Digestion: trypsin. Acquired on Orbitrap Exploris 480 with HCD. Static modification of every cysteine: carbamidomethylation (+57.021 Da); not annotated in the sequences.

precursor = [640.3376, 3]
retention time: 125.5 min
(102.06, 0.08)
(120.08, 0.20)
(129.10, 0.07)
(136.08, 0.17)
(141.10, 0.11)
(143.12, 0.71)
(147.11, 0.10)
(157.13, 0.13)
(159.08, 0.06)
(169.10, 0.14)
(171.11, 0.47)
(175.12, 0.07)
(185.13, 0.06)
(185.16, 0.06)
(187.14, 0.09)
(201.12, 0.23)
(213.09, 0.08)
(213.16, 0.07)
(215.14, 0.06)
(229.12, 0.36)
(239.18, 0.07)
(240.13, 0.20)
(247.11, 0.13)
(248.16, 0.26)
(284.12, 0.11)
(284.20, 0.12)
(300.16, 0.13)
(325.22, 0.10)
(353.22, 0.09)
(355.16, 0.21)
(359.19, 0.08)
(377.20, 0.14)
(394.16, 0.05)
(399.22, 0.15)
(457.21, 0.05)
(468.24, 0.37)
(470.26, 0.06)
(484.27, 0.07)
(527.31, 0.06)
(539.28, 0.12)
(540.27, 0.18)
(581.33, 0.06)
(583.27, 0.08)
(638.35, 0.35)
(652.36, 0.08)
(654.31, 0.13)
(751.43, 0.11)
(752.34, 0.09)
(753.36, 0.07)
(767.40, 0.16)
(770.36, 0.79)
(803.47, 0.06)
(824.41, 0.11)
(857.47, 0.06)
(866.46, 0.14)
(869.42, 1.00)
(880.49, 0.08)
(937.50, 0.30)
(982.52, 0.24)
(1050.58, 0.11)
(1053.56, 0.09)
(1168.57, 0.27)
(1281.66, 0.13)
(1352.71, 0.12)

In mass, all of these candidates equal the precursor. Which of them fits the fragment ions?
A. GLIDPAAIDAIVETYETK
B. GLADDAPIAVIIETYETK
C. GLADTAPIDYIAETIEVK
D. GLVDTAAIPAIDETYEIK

Pick A, GLIDPAAIDAIVETYETK.

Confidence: confident
Annotation:
869.42: y7
770.36: y6
143.12: a2
171.11: b2
468.24: int(PAAID)
229.12: int(ID)
638.35: b7
937.50: b10
1168.57: y10
248.16: y2
982.52: y8
201.12: int(ID-CO)
355.16: int(DPAA)
240.13: int(PAA)
540.27: y4
136.08: imm(Y)
399.22: b4
866.46: b9
377.20: y3
169.10: int(PA)
300.16: int(AID)
157.13: int(AI-CO)
1281.66: y11
539.28: int(PAAIDA)
1352.71: y12
284.20: b3
1050.58: b11
284.12: int(DPA)
751.43: b8
141.10: int(PA-CO)
147.11: y1
752.34: y6-H2O
353.22: int(PAAI)
1053.56: y9
213.09: int(DP)
359.19: y3-H2O
102.06: imm(E)
129.10: y1-H2O
213.16: int(IV)
185.13: int(AI)
185.16: int(IV-CO)
394.16: int(ETY)